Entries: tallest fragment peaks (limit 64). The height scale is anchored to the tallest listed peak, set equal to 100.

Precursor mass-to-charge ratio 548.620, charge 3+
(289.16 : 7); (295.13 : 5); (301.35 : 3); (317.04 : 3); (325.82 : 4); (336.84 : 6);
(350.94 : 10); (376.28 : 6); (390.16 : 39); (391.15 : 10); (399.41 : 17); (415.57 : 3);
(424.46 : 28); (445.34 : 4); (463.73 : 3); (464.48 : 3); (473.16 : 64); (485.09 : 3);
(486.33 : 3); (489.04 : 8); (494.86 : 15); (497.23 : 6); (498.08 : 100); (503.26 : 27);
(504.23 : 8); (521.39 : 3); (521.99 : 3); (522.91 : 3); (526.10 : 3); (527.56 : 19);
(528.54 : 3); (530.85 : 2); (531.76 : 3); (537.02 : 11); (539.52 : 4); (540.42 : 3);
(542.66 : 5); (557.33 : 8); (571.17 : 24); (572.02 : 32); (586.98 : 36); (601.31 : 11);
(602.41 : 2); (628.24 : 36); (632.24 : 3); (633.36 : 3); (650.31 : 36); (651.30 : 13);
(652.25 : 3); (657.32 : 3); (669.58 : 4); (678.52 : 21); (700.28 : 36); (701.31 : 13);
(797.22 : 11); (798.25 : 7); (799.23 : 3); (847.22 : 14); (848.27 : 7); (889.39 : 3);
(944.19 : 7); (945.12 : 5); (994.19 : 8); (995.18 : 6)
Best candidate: (+229.16)-QQDVFM(+15.99)FLTNR (99%)
Modifications: a TMT 6/10/11-plex tag on the N-terminus and oxidation on M6
Elemental formula: C70[13C]4H115N18[15N]O21S
Theoretical neutral mass: 1642.8340 Da
Explained intensity: 65%
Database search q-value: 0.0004
Precursor neutral mass: 1642.838 Da
Labelled peaks: [(289.16, "y2"), (325.82, "y5^2"), (390.16, "y3"), (391.15, "y3 13C"), (399.41, "y6^2"), (424.46, "b5^2"), (473.16, "y7^2"), (498.08, "b6^2"), (503.26, "y4"), (504.23, "y4 13C"), (601.31, "b3"), (602.41, "b3 13C"), (628.24, "b8^2"), (650.31, "y5"), (651.30, "y5 13C"), (678.52, "b9^2"), (700.28, "b4"), (701.31, "b4 13C"), (797.22, "y6"), (798.25, "y6 13C"), (847.22, "b5"), (848.27, "b5 13C"), (994.19, "b6"), (995.18, "b6 13C")]

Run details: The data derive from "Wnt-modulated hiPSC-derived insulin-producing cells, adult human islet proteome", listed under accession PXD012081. Sample from Homo sapiens. The sample: run type: fraction series; material: hiPSC-derived pancreatic endocrine cells and adult pancreatic islets (mixed in TMT pool); extract: basic pH reversed-phase peptide fraction. Proteolysis was carried out with trypsin. Run on Orbitrap Fusion, fragmented with CID. Fragment m/z values are accurate only to about 0.5.